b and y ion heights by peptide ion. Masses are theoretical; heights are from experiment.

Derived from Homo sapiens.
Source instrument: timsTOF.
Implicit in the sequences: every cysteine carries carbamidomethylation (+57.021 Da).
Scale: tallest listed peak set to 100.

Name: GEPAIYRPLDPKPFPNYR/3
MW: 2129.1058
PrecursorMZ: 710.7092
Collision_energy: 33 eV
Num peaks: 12
355.16 40 b(4)
461.25 100 y(7)(2+)
509.78 49 y(8)(2+)
549.28 48 y(4)
567.29 64 y(9)(2+)
631.31 45 b(6)
750.41 43 y(12)(2+)
793.40 97 y(6)
888.48 33 y(14)(2+)
921.49 40 y(7)
972.53 89 y(16)(2+)
1112.57 71 b(10)

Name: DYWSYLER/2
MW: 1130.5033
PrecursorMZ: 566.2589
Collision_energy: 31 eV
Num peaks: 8
304.16 22 y(2)
417.25 19 y(3)
465.18 13 b(3)
552.21 13 b(4)
580.31 36 y(4)
667.34 100 y(5)
853.42 42 y(6)
1016.48 13 y(7)

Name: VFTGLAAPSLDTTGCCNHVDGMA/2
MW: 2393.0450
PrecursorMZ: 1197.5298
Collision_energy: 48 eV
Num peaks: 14
518.30 44 b(5)
589.33 100 b(6)
629.27 32 y(6)
660.37 83 b(7)
844.46 39 b(9)
903.34 45 y(8)
1072.57 16 b(11)
1120.40 33 y(10)
1173.61 19 b(12)
1221.44 23 y(11)
1322.49 46 y(12)
1437.52 28 y(13)
1491.71 36 b(15)
1637.64 29 y(15)

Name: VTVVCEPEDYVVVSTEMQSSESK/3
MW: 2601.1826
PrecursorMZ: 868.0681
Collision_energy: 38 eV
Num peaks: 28
300.19 57 b(3)
333.16 44 y(6)(2+)
363.19 77 y(3)
399.26 32 b(4)
450.22 64 y(4)
537.25 50 y(5)
557.24 67 y(10)(2+)
559.29 17 b(5)
606.77 48 y(11)(2+)
656.31 44 y(12)(2+)
665.31 74 y(6)
688.33 71 b(6)
796.35 100 y(7)
914.43 31 b(8)
925.39 38 y(8)
957.94 54 y(17)(2+)
1026.44 32 y(9)
1029.46 69 b(9)
1102.47 37 y(19)(2+)
1113.47 40 y(10)
1152.01 52 y(20)(2+)
1192.52 58 b(10)
1212.54 15 y(11)
1291.59 40 b(11)
1311.61 14 y(12)
1390.66 22 b(12)
1410.68 21 y(13)
1489.72 33 b(13)

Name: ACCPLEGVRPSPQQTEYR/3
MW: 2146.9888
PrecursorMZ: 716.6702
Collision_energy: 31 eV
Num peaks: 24
232.08 24 b(2)
338.18 54 y(2)
392.11 100 b(3)
461.22 28 y(7)(2+)
489.16 24 b(4)
522.24 35 b(9)(2+)
568.27 11 y(4)
602.24 11 b(5)
631.32 42 y(10)(2+)
680.85 31 y(11)(2+)
696.33 22 y(5)
709.36 37 y(12)(2+)
731.29 17 b(6)
773.88 75 y(13)(2+)
788.31 30 b(7)
830.43 31 y(14)(2+)
878.95 90 y(15)(2+)
887.38 13 b(8)
905.91 21 b(16)(2+)
921.44 27 y(7)
958.97 88 y(16)(2+)
1008.47 24 y(8)
1038.98 17 y(17)(2+)
1105.53 14 y(9)

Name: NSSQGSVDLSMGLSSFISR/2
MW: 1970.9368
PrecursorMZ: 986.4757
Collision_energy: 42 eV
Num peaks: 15
262.15 56 y(2)
417.17 77 b(4)
474.19 61 b(5)
609.34 100 y(5)
660.29 55 b(7)
696.37 92 y(6)
775.32 50 b(8)
809.45 27 y(7)
866.47 49 y(8)
888.41 75 b(9)
997.51 52 y(9)
1084.55 67 y(10)
1312.66 78 y(12)
1411.72 43 y(13)
1555.78 32 y(15)

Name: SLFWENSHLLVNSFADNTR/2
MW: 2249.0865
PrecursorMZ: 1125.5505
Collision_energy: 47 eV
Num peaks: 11
576.27 54 y(5)
723.34 53 y(6)
810.37 42 y(7)
864.39 65 b(7)
924.42 53 y(8)
1023.49 51 y(9)
1114.53 56 b(9)
1136.57 100 y(10)
1249.65 75 y(11)
1326.68 48 b(11)
1473.74 89 y(13)

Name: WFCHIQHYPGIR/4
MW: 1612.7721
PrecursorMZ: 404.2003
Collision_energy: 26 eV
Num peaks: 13
288.20 33 y(2)
303.17 31 y(5)(2+)
345.22 17 y(3)
442.28 100 y(4)
560.80 44 y(9)(2+)
605.34 17 y(5)
640.82 14 y(10)(2+)
714.35 35 y(11)(2+)
742.40 17 y(6)
744.33 10 b(5)
870.46 20 y(7)
872.39 31 b(6)
983.54 24 y(8)

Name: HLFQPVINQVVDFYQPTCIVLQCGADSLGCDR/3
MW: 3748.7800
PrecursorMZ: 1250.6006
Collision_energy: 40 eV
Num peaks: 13
507.20 100 y(4)
722.40 23 b(6)
835.48 38 b(7)
914.97 70 b(15)(2+)
950.40 27 y(9)
961.43 35 y(17)(2+)
1025.46 34 y(18)(2+)
1200.11 47 b(20)(2+)
1275.72 25 b(11)
1287.57 28 y(22)(2+)
1390.75 51 b(12)
1522.24 23 b(26)(2+)
1622.30 21 b(28)(2+)

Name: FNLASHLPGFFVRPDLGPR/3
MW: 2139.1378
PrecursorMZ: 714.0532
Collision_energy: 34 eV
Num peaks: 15
262.12 44 b(2)
375.20 56 b(3)
442.28 79 y(4)
557.30 47 y(5)
654.36 74 y(6)
670.33 100 b(6)
679.37 61 y(12)(2+)
735.91 48 y(13)(2+)
783.41 72 b(7)
804.44 63 y(14)(2+)
847.96 55 y(15)(2+)
849.94 29 b(15)(2+)
883.48 83 y(16)(2+)
937.49 20 b(9)
940.02 56 y(17)(2+)

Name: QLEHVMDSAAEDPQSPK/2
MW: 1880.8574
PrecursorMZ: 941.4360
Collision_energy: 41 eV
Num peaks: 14
371.19 100 b(3)
556.31 62 y(5)
607.32 69 b(5)
800.38 62 y(7)
853.39 43 b(7)
942.45 45 y(9)
1011.46 30 b(9)
1029.48 26 y(10)
1144.51 24 y(11)
1211.54 49 b(11)
1275.55 35 y(12)
1326.56 40 b(12)
1374.62 29 y(13)
1638.71 43 b(15)

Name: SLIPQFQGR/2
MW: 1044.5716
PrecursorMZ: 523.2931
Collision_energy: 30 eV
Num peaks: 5
314.21 13 b(3)
507.27 24 y(4)
635.33 12 y(5)
732.38 100 y(6)
845.46 6 y(7)